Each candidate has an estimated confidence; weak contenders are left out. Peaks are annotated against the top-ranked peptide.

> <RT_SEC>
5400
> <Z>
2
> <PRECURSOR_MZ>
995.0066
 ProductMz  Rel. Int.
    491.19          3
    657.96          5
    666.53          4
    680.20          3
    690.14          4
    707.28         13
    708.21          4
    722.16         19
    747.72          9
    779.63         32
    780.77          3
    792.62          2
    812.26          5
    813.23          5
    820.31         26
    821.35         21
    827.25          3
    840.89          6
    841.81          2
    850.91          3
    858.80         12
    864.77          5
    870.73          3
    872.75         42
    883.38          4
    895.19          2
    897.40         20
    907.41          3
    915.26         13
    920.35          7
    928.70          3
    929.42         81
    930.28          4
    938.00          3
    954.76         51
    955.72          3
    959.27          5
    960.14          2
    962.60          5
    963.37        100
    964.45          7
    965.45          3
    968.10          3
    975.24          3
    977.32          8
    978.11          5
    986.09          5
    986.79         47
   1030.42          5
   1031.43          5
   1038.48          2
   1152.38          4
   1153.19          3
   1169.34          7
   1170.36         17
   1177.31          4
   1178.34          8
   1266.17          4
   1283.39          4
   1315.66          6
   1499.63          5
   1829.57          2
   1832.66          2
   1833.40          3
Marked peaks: b2 at 491.19, b4 at 707.28, b4 iso1 at 708.21, b10^2 at 722.16, b11^2 at 779.63, y6 at 812.26, b5 at 820.31, b12^2 at 872.75, b13^2 at 929.42, y7 at 959.27, y7 iso1 at 960.14, parent-NH3^2 at 986.79, b7 at 1030.42, y9-NH3 at 1152.38, y9-NH3 iso1 at 1153.19, y9 at 1169.34
Peptide: [TMTpro]-SVSELPIM[Oxidation]HQDWLN - 99%
Chemical formula: C82[13C]7H138N20[15N]2O27S
Monoisotopic mass: 1987.9998 Da
Bonds covered: 9 of 13
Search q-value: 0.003
Precursor neutral mass: 1987.999 Da
Order taken from the database: S1-V2, S3-E4, P6-I7, H9-Q10

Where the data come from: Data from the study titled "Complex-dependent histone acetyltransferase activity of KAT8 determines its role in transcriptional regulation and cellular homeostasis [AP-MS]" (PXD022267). Species sampled: Homo sapiens. Conditions of this sample: strain: THP-1; material: cells, anti-FLAG immunoprecipitate; treatment: anti-FLAG pull-down; mixed bait: parental, FLAG-KANSL2, FLAG-KANSL3, FLAG-KAT8. Proteins were proteolysed with trypsin. The spectra come from Orbitrap Fusion Lumos, and fragmentation was by CID. Fragments were measured at unit resolution, so match them within 0.5 m/z.